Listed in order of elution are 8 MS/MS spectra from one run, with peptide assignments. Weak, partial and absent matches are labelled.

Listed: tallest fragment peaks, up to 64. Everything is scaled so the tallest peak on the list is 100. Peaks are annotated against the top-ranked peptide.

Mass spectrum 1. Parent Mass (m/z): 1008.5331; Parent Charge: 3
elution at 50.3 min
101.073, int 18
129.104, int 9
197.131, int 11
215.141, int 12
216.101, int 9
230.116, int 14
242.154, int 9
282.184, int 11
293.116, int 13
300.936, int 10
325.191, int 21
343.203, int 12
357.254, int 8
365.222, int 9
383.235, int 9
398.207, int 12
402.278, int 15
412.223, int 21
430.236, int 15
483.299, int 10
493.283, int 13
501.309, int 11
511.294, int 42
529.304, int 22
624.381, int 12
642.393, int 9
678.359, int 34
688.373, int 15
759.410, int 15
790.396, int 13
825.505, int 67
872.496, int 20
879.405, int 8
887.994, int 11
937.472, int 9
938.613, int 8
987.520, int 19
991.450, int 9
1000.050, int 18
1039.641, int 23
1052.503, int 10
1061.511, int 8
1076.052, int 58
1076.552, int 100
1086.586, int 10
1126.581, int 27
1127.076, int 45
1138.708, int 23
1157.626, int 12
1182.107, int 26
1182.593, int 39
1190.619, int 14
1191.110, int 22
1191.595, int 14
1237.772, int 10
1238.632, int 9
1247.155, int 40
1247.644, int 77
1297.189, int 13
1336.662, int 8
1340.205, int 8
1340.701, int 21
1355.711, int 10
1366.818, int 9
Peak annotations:
m/z 402.278: y4
m/z 688.373: y7 +GND
m/z 759.410: y8 +A
m/z 872.496: y9 +L
m/z 987.520: y10 +D
m/z 1086.586: y11 +V
m/z 1157.626: y12 +A
m/z 1076.052: y22^2+
m/z 1126.581: y23^2+ +T
m/z 1190.619: y24^2+ +Q
m/z 1247.155: y25^2+ +I
m/z 1340.205: y27^2+ +SV
m/z 215.141: b2 +LT
m/z 343.203: b3 +Q
m/z 430.236: b4 +S
m/z 529.304: b5 +V
m/z 642.393: b6 +I
m/z 129.104: y1-18
m/z 1182.107: y24-17^2+
m/z 1238.632: y25-17^2+
m/z 197.131: b2-18
m/z 325.191: b3-18
m/z 412.223: b4-18
m/z 511.294: b5-18
m/z 624.381: b6-18
m/z 501.309: a5
m/z 242.154: GLA internal
m/z 101.073: Imm-Q
m/z 1076.552: y22^2+ 13C
m/z 1127.076: y23^2+ 13C
m/z 1340.701: y27^2+ 13C
Proposed peptide: LTQSVIQTPGSSEHQTGLAVDLAGNDALAK picked at isotope +2 - very weak, 35%; else LTQSVIQTPGSSEHQ[+0.9840]TGLAVDLAGNDALAK picked at isotope +1 - very weak, 30%; else LTQSVIQ[+0.9840]TPGSSEHQTGLAVDLAGNDALAK picked at isotope +1 - very weak, 20%
Taxon: Leuconostoc gasicomitatum

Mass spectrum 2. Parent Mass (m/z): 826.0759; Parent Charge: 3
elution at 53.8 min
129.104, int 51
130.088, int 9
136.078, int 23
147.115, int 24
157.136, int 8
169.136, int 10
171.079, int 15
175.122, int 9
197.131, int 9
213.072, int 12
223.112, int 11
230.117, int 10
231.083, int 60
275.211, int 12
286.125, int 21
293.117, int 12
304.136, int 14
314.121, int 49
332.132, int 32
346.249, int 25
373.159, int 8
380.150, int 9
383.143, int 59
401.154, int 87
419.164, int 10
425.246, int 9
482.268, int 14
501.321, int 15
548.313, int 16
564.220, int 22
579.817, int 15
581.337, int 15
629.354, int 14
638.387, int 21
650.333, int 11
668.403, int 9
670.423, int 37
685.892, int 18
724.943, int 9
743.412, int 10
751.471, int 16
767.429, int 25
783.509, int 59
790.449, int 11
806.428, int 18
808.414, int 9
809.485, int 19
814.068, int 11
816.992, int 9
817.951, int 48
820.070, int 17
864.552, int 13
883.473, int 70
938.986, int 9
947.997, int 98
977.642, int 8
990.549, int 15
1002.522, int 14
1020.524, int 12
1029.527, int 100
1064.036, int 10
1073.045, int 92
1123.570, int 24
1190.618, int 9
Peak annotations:
m/z 147.115: y1 +K
m/z 275.211: y2 +K
m/z 346.249: y3 +A
m/z 548.313: y5 +SD
m/z 1002.522: y9
m/z 579.817: y10^2+ +R
m/z 629.354: y11^2+ +V
m/z 685.892: y12^2+ +I
m/z 767.429: y13^2+ +Y
m/z 817.951: y14^2+ +T
m/z 883.473: y15^2+ +M
m/z 947.997: y16^2+ +E
m/z 1029.527: y17^2+ +Y
m/z 1073.045: y18^2+ +S
m/z 1123.570: y19^2+ +T
m/z 231.083: b2 +[+27.9949]-MA
m/z 332.132: b3 +T
m/z 419.164: b4 +S
m/z 129.104: y1-18
m/z 130.088: y1-17
m/z 938.986: y16-18^2+
m/z 1020.524: y17-18^2+
m/z 1064.036: y18-18^2+
m/z 213.072: b2-18
m/z 314.121: b3-18
m/z 401.154: b4-18
m/z 564.220: b5-18
m/z 304.136: a3
m/z 820.070: p-18^3+
m/z 293.117: YE internal
m/z 380.150: SYE internal
m/z 136.078: Imm-Y
Proposed peptide: [+27.9949]-MATSYEMTYIVRPDLESDAKK - strong, 90%
Stretches of unproven order: M1-A2, P13-E16, S17-D18

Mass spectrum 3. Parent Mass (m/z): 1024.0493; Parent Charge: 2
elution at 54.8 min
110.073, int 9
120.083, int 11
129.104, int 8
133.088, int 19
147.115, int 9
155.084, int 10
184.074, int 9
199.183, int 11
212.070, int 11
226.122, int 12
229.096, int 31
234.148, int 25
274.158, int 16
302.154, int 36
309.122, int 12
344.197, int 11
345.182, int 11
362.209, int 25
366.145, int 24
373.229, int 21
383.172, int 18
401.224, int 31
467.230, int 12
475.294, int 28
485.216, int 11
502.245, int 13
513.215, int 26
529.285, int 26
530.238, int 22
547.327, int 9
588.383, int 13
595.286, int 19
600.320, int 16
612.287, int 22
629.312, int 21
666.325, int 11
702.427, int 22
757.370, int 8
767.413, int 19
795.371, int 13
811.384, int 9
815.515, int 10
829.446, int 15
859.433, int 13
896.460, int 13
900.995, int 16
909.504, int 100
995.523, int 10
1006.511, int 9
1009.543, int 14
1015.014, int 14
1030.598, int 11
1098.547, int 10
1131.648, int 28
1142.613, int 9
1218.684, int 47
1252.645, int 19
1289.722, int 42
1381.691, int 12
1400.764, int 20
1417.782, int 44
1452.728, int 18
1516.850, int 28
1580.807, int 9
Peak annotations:
m/z 147.115: y1 +K
m/z 234.148: y2 +S
m/z 362.209: y3 +Q
m/z 475.294: y4 +L
m/z 588.383: y5 +L
m/z 702.427: y6 +N
m/z 815.515: y7 +L
m/z 1030.598: y9 +NT
m/z 1131.648: y10 +T
m/z 1218.684: y11 +S
m/z 1289.722: y12 +A
m/z 1417.782: y13 +Q
m/z 1516.850: y14 +V
m/z 909.504: y17^2+ +PGF
m/z 229.096: b2 +NN
m/z 383.172: b4 +PG
m/z 530.238: b5 +F
m/z 629.312: b6 +V
m/z 757.370: b7 +Q
m/z 129.104: y1-18
m/z 344.197: y3-18
m/z 345.182: y3-17
m/z 1400.764: y13-17
m/z 900.995: y17-17^2+
m/z 212.070: b2-17
m/z 309.122: b3-17
m/z 366.145: b4-17
m/z 513.215: b5-17
m/z 612.287: b6-17
m/z 811.384: b8-17
m/z 502.245: a5
m/z 155.084: PG internal
m/z 302.154: PGF internal
m/z 401.224: PGFV internal
m/z 529.285: PGFVQ internal
m/z 600.320: PGFVQA internal
m/z 120.083: Imm-F
Proposed peptide: NNPGFVQASTNTLNLLQSK picked at isotope +1 - very strong, 99%
Taxon: Leuconostoc gasicomitatum | Stretches of unproven order: P3-G4, N11-T12

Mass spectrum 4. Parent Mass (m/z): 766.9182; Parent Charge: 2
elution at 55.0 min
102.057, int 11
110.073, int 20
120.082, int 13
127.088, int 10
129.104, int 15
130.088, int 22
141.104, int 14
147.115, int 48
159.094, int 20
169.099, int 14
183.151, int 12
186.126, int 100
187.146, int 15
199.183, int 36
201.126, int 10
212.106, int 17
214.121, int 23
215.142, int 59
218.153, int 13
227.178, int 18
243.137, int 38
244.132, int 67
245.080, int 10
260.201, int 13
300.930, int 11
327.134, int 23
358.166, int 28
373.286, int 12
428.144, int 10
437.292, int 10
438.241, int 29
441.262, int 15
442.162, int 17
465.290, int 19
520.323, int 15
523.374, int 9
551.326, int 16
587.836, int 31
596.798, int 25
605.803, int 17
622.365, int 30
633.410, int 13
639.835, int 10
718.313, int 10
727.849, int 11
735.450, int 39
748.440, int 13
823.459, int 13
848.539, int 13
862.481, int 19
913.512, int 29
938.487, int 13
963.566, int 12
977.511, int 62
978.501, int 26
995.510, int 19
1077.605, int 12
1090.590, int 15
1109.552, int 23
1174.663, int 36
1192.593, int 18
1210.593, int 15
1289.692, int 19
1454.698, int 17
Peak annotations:
m/z 147.115: y1 +K
m/z 218.153: y2 +A
m/z 438.241: y4 +GY
m/z 551.326: y5 +L
m/z 622.365: y6 +A
m/z 735.450: y7 +L
m/z 848.539: y8 +I
m/z 963.566: y9 +D
m/z 1077.605: y10 +N
m/z 1174.663: y11 +P
m/z 587.836: y11^2+
m/z 1289.692: y12 +D
m/z 243.137: b2 +LE
m/z 358.166: b3 +D
m/z 129.104: y1-18
m/z 130.088: y1-17
m/z 201.126: y2-17
m/z 215.142: a2
m/z 327.134: DPN internal
m/z 442.162: DPND internal
m/z 102.057: Imm-E
Proposed peptide: LEDPNDILALGYAK picked at isotope +1 - very strong, 99%
Stretches of unproven order: L1-E2, G11-Y12

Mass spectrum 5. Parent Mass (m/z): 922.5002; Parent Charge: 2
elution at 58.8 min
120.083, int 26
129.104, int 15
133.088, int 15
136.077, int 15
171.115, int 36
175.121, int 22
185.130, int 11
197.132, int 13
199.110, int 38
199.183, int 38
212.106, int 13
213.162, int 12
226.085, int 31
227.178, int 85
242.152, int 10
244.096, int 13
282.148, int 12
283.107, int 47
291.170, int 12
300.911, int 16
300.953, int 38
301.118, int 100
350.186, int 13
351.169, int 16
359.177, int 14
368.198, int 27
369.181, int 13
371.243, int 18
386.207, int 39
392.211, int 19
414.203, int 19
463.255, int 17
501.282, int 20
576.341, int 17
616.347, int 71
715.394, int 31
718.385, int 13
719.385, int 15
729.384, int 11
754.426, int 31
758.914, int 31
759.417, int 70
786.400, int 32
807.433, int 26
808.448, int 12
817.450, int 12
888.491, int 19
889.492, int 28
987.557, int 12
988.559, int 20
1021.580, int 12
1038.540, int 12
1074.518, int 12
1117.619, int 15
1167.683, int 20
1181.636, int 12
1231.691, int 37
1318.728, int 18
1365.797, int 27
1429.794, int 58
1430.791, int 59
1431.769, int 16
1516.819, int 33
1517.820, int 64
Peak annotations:
m/z 291.170: y3 +SGK
m/z 463.255: y5 +AT
m/z 576.341: y6 +L
m/z 1231.691: y12
m/z 616.347: y12^2+
m/z 1429.794: y14 +PT
m/z 715.394: y14^2+
m/z 244.096: b2 +EN
m/z 301.118: b3 +G
m/z 414.203: b4 +L
m/z 129.104: y1-18
m/z 889.492: y9-18
m/z 1117.619: y11-17
m/z 1167.683: y12-64
m/z 1365.797: y14-64
m/z 226.085: b2-18
m/z 283.107: b3-18
m/z 386.207: a4
m/z 1430.791: y14 13C
Proposed peptide: ENGLPTPNIM[+15.9949]ALLATSGK picked at isotope +1 - strong, 90%
Stretches of unproven order: E1-N2, P5-T6, P7-L12, A14-T15, S16-K18

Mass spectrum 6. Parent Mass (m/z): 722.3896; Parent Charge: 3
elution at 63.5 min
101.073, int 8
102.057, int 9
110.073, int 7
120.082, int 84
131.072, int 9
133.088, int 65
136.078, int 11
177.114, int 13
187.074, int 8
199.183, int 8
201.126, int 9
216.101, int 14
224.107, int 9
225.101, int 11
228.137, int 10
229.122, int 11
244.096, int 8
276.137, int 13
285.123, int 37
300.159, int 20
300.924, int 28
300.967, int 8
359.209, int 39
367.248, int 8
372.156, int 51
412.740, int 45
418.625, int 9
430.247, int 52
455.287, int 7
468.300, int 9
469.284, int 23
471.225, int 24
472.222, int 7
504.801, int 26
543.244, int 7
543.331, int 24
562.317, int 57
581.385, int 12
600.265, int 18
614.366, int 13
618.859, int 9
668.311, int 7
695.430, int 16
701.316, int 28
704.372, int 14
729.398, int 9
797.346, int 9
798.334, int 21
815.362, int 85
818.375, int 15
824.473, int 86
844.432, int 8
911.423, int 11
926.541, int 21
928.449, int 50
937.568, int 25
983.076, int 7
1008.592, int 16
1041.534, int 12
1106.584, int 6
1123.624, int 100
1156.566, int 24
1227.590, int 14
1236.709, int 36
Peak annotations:
m/z 285.123: y2 +HE
m/z 372.156: y3 +S
m/z 471.225: y4 +V
m/z 600.265: y5 +E
m/z 701.316: y6 +T
m/z 815.362: y7 +N
m/z 928.449: y8 +I
m/z 1041.534: y9 +L
m/z 1156.566: y10 +D
m/z 1227.590: y11 +A
m/z 367.248: b3 +RPL
m/z 468.300: b4 +T
m/z 581.385: b5 +L
m/z 695.430: b6 +N
m/z 824.473: b7 +E
m/z 412.740: b7^2+
m/z 469.284: b8^2+ +L
m/z 1008.592: b9 +A
m/z 504.801: b9^2+
m/z 1123.624: b10 +D
m/z 562.317: b10^2+
m/z 1236.709: b11 +L
m/z 618.859: b11^2+
m/z 797.346: y7-18
m/z 798.334: y7-17
m/z 911.423: y8-17
m/z 187.074: AD internal
m/z 201.126: DL-28 internal
m/z 216.101: NT internal
m/z 225.101: SH internal
m/z 228.137: LN internal
m/z 229.122: DL internal
m/z 244.096: NE internal
m/z 300.159: LAD internal
m/z 102.057: Imm-E
m/z 110.073: Imm-H
Proposed peptide: RPLTLNELADLINTEVSHE picked at isotope +1 - very strong, 99%
Taxon: Leuconostoc gasicomitatum | Stretches of unproven order: R1-L3, H18-E19

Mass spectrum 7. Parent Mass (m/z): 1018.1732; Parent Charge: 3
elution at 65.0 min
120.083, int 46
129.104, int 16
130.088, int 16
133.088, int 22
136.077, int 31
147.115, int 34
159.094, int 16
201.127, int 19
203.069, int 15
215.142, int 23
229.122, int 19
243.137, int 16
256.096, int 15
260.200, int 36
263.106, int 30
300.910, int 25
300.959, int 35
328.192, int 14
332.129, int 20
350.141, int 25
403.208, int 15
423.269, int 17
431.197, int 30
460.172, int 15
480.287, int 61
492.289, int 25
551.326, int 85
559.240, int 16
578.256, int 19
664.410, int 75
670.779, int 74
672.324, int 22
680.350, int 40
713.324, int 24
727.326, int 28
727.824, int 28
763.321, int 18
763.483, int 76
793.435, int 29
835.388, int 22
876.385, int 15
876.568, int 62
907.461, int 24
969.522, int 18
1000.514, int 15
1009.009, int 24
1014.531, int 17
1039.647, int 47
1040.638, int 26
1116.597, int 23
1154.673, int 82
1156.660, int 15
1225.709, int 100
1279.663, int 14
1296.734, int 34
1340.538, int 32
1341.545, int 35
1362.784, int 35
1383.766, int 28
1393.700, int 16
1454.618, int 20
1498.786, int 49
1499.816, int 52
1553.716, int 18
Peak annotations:
m/z 147.115: y1 +K
m/z 260.200: y2 +L
m/z 423.269: y3 +Y
m/z 480.287: y4 +G
m/z 551.326: y5 +A
m/z 664.410: y6 +I
m/z 763.483: y7 +V
m/z 876.568: y8 +L
m/z 1154.673: y10 +DY
m/z 1225.709: y11 +A
m/z 1296.734: y12 +A
m/z 1383.766: y13 +S
m/z 1498.786: y14 +D
m/z 263.106: b2 +FD
m/z 350.141: b3 +S
m/z 578.256: b5 +VE
m/z 1340.538: b12
m/z 670.779: b12^2+
m/z 727.326: b13^2+ +L
m/z 129.104: y1-18
m/z 130.088: y1-17
m/z 332.129: b3-18
m/z 431.197: b4-18
m/z 201.127: VE-28 internal
m/z 203.069: DS internal
m/z 229.122: VE internal
m/z 328.192: DLV internal
m/z 120.083: Imm-F
m/z 136.077: Imm-Y
m/z 727.824: b13^2+ 13C
m/z 1341.545: b12 13C
Proposed peptide: FDSVEGM[+15.9949]KEDADLVDSAADYLVIAGYLK picked at isotope +2 - very strong, 99%
Stretches of unproven order: F1-D2, V4-E5, G6-D12, D19-Y20

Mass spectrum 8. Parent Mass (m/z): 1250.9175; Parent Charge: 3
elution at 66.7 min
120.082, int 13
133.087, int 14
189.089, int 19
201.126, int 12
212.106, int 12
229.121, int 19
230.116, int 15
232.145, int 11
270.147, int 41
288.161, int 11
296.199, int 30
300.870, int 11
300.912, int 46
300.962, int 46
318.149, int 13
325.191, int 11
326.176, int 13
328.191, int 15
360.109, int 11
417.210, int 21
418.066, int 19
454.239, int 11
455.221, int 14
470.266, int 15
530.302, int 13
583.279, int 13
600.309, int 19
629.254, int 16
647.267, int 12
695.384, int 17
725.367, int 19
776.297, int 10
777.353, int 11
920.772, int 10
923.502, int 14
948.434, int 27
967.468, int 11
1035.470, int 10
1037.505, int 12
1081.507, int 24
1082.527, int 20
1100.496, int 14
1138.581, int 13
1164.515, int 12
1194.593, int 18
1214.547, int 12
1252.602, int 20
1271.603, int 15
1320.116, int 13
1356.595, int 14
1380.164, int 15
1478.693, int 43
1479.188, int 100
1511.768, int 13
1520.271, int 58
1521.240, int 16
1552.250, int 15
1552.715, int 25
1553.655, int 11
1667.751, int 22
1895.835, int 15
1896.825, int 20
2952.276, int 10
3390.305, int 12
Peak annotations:
m/z 1037.505: y8
m/z 1138.581: y9 +T
m/z 1895.835: y15
m/z 948.434: y15^2+
m/z 1164.515: y19^2+
m/z 1320.116: y22^2+ +VLV
m/z 1478.693: y25^2+ +PGY
m/z 1552.250: y26^2+ +F
m/z 189.089: b2 +TS
m/z 288.161: b3 +V
m/z 647.267: b6 +EN[+0.9840]D
m/z 270.147: b3-18
m/z 629.254: b6-18
m/z 776.297: b7-18
m/z 120.082: Imm-F
m/z 1479.188: y25^2+ 13C
m/z 1896.825: y15 13C
Proposed peptide: TSVEN[+0.9840]DFPGYVLVEMATPHDYNMTDEAWYVVR picked at isotope +1 - moderate, 80%; else TSVENDFPGYVLVEMATPHDYNMTDEAWYVVR picked at isotope +2 - very weak, 5%

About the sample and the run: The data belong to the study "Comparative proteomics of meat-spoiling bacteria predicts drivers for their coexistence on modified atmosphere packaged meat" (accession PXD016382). Conditions of this sample: material: bacterial cells; medium: meat simulation medium; time: exponential growth phase. Protease: trypsin. Note that the data were acquired on Q Exactive HF-X with HCD fragmentation.